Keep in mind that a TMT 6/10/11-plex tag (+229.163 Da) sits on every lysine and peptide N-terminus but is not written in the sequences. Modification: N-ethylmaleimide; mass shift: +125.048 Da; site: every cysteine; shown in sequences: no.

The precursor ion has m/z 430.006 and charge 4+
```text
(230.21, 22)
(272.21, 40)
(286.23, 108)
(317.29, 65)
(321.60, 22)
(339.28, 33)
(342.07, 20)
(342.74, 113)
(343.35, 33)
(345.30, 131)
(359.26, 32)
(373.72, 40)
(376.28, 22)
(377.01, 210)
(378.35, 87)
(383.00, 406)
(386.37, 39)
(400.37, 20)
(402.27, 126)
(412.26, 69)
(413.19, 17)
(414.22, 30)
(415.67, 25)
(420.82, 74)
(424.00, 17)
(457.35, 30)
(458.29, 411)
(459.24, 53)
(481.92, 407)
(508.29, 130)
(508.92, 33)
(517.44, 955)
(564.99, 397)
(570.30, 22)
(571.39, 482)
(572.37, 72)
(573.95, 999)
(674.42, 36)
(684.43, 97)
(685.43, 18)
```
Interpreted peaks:
y6(2+): 373.72
y8(2+) +TD: 481.92
y9(2+) +A: 517.44
y10(2+) +L: 573.95
y10(3+): 383.00
b1 +D: 345.30
b2 +I: 458.29
b3 +I: 571.39
b3(2+): 286.23
b4 +L: 684.43
b4(2+): 342.74
b5(2+) +A: 378.35
y9-H2O(2+): 508.29
y10-H2O(3+): 377.01
b2 13C: 459.24
b3 13C: 572.37
b4 13C: 685.43
Peptide call: DIILATDLAHHLR
Match probability: 99%
PTMs: only the fixed ones
Elemental formula: C74[13C]4H130N21[15N]O21
Calculated mass: 1715.9885 Da
Share of listed intensity explained: 79%
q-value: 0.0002
Neutral mass: 1715.995 Da
Stretches of unproven order: T6-D7, L8-R13

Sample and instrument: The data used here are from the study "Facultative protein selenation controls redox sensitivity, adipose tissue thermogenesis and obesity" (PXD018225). Origin (species): Mus musculus. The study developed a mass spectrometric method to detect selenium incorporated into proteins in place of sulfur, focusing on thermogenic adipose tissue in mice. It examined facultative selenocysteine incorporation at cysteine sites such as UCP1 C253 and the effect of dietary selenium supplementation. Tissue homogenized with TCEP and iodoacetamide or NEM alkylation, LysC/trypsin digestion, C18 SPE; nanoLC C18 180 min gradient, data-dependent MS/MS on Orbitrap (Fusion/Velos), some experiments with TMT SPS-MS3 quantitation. For digestion, trypsin was used. MS/MS on LTQ Orbitrap Velos, fragmentation by CID. MS2 resolution: low (0.5 m/z tolerance).